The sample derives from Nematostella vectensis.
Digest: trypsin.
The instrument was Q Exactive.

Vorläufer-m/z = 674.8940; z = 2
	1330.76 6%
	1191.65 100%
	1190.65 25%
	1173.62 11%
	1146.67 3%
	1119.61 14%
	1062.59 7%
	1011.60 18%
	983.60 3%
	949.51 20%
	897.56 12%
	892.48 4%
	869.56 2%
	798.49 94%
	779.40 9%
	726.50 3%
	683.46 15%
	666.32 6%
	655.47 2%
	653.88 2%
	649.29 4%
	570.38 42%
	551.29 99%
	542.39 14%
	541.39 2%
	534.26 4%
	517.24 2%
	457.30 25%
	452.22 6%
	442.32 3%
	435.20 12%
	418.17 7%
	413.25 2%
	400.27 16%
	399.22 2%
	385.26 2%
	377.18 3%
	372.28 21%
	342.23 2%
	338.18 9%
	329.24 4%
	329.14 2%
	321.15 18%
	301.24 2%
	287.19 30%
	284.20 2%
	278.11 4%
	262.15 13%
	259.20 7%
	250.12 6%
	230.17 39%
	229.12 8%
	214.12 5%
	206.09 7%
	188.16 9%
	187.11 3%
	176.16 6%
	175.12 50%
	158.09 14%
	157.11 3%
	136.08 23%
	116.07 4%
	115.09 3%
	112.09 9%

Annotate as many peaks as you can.
175.12 = y1, 338.18 = y2, 452.22 = y3, 551.29 = y4, 666.32 = y5, 779.40 = y6, 892.48 = y7, 949.51 = y8, 1062.59 = y9, 287.19 = b1, 400.27 = b2, 457.30 = b3, 570.38 = b4, 683.46 = b5, 798.49 = b6, 897.56 = b7, 1011.60 = b8, 157.11 = y1-H2O, 158.09 = y1-NH3, 321.15 = y2-NH3, 435.20 = y3-NH3, 534.26 = y4-NH3, 649.29 = y5-NH3, 259.20 = a1, 372.28 = a2, 542.39 = a4, 655.47 = a5, 869.56 = a7, 983.60 = a8, 214.12 = internal VN, 229.12 = internal LD, 250.12 = internal NY-CO, 278.11 = internal NY, 284.20 = internal IGI, 329.14 = internal DVN, 377.18 = internal VNY, 399.22 = internal GILD, 112.09 = immonium R-NH3, 136.08 = immonium Y, 230.17 = tag ion

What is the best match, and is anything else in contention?
1. [TMT6plex]-GIGILDVNYR, probability 0.99